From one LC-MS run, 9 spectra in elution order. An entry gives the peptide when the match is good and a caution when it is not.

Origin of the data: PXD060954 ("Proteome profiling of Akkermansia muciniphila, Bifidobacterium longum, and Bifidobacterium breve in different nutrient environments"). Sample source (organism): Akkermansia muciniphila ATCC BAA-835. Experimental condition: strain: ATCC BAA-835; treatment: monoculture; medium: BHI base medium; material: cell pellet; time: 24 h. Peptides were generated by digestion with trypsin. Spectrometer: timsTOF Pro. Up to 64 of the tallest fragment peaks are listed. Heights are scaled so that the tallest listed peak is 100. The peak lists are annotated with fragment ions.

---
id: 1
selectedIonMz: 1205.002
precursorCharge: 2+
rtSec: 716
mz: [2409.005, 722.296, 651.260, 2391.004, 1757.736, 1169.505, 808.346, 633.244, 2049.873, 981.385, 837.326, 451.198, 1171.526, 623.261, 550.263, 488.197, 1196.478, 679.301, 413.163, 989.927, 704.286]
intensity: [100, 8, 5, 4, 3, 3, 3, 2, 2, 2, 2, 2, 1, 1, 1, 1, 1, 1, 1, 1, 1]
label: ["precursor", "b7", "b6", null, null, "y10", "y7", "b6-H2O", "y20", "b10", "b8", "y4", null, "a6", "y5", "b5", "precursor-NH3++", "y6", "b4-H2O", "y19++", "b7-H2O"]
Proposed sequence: ETEAGYAN[Deamidated]GSTASPTYEEVC[Carbamidomethyl]SGK, probability 98%
Cleavages seen: 12 of 22
Source protein: Multifunctional fusion protein (msrB, B2UQK3)
Location: 74-96

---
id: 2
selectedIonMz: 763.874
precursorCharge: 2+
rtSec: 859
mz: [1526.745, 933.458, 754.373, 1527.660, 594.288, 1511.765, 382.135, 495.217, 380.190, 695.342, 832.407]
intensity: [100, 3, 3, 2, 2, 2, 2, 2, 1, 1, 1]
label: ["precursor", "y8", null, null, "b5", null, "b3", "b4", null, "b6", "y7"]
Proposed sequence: HEDIVTQDDVSIR, probability 90%
Cleavages seen: 4 of 12
Source protein: Transcriptional regulator, DeoR family (Amuc_0468, B2UNT6)
Location: 66-78
Termini: one end was not made by the enzyme

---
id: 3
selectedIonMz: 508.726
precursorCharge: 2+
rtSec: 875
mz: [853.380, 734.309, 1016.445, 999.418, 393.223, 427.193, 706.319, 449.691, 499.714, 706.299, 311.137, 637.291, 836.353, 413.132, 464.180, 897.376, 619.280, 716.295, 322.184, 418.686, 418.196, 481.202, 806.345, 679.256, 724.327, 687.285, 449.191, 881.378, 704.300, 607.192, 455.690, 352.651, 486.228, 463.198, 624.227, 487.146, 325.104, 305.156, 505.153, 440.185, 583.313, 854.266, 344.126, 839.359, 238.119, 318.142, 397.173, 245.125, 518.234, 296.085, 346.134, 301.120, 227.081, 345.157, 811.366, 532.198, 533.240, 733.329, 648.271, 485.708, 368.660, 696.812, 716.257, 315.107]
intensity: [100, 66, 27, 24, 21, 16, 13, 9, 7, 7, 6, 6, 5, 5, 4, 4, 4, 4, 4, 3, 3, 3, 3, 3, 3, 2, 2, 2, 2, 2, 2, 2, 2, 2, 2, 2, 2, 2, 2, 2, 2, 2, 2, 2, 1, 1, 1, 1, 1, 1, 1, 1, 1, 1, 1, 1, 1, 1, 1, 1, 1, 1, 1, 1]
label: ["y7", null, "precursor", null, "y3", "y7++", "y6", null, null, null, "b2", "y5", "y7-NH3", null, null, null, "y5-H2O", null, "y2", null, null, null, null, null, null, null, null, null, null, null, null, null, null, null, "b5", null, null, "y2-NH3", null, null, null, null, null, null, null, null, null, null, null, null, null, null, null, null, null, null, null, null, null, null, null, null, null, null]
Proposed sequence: YFS[Dehydrated]EDAFR, probability 85%
Cleavages seen: 5 of 7
Source protein: Peptidase S15 (Amuc_1801, B2UN08)
Location: 310-317

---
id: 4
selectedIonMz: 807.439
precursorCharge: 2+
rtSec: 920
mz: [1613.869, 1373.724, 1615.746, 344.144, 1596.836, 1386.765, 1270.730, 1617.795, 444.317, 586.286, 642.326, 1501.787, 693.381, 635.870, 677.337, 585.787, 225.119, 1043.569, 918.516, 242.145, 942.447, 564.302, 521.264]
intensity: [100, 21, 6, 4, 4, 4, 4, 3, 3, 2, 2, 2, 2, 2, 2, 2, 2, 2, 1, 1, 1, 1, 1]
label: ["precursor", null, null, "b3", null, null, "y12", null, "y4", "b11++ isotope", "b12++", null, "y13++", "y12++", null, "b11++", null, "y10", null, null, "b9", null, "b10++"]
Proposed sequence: LDDVKDNAAVEIAIK, probability 90%
Cleavages seen: 7 of 14
Source protein: Uncharacterized protein (Amuc_1213, B2URF3)
Location: 45-59
Termini: one end was not made by the enzyme

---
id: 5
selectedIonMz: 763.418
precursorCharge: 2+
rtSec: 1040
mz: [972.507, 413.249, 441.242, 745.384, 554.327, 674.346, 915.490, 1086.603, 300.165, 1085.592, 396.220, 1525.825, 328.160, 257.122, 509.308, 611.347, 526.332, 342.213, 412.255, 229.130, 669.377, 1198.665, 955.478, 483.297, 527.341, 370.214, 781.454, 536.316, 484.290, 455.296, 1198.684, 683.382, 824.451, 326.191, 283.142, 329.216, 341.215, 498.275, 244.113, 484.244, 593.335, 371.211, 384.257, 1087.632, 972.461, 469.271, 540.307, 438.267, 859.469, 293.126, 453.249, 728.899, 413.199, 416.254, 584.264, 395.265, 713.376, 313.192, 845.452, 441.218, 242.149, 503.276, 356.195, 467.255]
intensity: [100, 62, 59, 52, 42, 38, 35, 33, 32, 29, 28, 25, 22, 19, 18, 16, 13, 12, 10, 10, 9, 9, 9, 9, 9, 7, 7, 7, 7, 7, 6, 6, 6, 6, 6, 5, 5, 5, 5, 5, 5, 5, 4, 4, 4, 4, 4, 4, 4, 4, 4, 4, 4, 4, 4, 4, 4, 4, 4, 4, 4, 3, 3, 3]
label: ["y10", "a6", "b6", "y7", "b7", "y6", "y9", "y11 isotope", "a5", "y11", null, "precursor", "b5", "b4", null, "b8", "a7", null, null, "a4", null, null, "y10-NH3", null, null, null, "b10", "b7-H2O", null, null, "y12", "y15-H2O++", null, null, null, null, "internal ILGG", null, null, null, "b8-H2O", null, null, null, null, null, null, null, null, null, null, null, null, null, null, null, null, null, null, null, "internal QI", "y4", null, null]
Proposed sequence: AAGGAILGGIAGNQIDK, probability 99%
Cleavages seen: 8 of 16
Source protein: 17 kDa surface antigen (Amuc_1310, B2URP9)
Location: 87-103
Termini: one end was not made by the enzyme

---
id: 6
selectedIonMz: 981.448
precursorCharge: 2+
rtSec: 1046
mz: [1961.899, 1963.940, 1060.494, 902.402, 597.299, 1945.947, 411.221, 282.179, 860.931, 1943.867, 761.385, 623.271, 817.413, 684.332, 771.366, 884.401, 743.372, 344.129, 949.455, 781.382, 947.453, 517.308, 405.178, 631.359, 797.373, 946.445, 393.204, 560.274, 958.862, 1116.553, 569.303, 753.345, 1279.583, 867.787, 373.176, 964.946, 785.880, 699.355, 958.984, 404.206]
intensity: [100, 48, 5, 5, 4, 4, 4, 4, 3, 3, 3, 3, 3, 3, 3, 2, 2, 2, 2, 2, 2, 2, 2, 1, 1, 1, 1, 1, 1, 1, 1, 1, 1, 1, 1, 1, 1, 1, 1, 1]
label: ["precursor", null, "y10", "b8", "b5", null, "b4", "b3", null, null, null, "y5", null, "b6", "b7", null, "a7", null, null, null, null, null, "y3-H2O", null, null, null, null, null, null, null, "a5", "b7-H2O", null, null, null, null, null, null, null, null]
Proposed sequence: PIAEWSSMPSGPVAEEM[Oxidation]K, probability 90%
Cleavages seen: 7 of 17
Source protein: Redoxin domain protein (Amuc_0378, B2UNA5)
Location: 79-96

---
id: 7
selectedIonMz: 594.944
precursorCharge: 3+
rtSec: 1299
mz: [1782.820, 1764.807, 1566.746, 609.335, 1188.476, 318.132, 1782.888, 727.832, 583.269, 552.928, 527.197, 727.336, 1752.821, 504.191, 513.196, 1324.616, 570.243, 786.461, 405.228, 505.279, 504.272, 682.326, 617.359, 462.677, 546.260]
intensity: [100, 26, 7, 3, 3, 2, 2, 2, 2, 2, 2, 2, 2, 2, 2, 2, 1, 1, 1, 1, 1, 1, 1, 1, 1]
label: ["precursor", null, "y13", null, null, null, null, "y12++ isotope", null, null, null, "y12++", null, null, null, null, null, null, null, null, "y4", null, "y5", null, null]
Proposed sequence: ESIELPC[Carbamidomethyl]GELLETVR plus a calcium ion in place of two protons (+37.947 Da), site not determined, probability 40%

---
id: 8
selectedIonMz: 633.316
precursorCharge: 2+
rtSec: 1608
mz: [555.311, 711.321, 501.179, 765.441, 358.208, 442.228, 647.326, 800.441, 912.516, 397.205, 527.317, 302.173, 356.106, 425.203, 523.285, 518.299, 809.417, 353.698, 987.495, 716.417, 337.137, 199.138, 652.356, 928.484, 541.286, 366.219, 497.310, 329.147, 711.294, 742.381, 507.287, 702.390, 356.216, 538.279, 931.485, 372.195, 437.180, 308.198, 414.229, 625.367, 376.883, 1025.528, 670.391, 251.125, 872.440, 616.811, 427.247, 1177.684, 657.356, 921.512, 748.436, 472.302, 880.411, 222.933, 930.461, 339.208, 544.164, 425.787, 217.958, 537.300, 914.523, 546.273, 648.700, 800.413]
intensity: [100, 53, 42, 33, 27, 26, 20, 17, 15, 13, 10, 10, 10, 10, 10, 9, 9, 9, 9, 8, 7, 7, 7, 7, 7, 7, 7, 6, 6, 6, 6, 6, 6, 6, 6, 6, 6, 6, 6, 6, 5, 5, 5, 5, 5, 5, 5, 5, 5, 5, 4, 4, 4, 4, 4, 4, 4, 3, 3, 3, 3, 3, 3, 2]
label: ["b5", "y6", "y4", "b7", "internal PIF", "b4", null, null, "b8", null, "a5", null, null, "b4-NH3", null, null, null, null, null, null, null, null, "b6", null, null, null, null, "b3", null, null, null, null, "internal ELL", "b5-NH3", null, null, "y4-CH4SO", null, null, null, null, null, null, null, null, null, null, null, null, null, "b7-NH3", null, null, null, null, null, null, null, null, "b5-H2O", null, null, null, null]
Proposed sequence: QAELLPIFM[Oxidation]GM, probability 75%; QAELLPIFMGM[Oxidation], probability 25%
Source protein: Mucin-associated surface protein (MASP) (Amuc_0866, B2UQG4)
Location: 120-130

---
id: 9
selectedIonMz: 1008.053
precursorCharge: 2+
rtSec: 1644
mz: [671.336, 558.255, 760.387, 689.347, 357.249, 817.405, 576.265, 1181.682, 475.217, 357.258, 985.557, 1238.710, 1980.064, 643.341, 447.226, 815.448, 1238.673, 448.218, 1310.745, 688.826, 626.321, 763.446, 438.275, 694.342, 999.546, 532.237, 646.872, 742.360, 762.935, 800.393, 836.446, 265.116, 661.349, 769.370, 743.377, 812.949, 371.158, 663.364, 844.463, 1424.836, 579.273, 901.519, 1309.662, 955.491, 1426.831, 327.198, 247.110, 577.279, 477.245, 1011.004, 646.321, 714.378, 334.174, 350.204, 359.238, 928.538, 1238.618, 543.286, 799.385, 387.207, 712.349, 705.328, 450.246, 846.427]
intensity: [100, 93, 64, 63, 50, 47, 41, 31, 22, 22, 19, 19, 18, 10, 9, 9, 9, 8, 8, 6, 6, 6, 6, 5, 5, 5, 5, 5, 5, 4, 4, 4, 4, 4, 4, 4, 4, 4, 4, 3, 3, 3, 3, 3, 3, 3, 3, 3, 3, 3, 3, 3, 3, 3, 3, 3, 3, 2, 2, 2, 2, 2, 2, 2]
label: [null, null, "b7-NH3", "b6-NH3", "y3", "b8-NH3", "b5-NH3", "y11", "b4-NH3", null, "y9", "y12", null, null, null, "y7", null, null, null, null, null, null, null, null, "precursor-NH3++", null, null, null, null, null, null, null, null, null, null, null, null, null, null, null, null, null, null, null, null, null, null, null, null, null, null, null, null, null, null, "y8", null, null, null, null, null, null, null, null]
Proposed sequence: QSLYTLAGPVGLEESLPLK, probability 40%; QSLYTLAGPVGLEESIPLK, probability 40%